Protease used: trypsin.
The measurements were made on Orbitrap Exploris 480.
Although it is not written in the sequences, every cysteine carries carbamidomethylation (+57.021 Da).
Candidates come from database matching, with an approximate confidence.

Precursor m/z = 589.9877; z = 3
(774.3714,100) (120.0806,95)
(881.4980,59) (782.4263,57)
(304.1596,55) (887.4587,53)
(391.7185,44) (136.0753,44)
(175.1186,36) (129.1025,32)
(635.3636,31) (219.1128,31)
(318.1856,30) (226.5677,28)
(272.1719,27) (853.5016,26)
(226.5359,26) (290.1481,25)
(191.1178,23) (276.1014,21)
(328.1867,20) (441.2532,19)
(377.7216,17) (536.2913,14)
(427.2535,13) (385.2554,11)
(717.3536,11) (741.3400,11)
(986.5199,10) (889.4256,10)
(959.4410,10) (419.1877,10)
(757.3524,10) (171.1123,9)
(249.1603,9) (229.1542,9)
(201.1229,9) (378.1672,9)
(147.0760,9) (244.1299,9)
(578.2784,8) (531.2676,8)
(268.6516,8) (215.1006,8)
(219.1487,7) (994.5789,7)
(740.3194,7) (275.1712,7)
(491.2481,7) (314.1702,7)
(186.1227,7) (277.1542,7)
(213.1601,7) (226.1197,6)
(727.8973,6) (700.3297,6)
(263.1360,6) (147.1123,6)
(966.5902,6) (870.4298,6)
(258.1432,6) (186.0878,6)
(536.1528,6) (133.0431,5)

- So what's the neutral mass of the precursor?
  1766.941 Da, the result of (m/z minus 1.00728) times 3.

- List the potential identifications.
  1) IRHEVFVIGQGIDER, probability 99%

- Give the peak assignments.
  774.37,y7
120.08,immonium F
881.50,b7
782.43,b6
304.16,y2
887.46,y8
391.72,b6++
175.12,y1
635.36,b5
318.19,b5++
853.50,a7
441.25,b7++
536.29,b4
717.35,y6
986.52,y9
419.19,y3
757.35,y7-NH3
171.11,internal IG
268.65,b4++
994.58,b8
213.16,internal VI
700.33,y6-NH3
966.59,a8
870.43,y8-NH3
186.09,internal GQ

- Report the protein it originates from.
  cysteine-S-conjugate beta-lyase (CBS1_09430, A0AAE5XCT8), residues 402 to 416.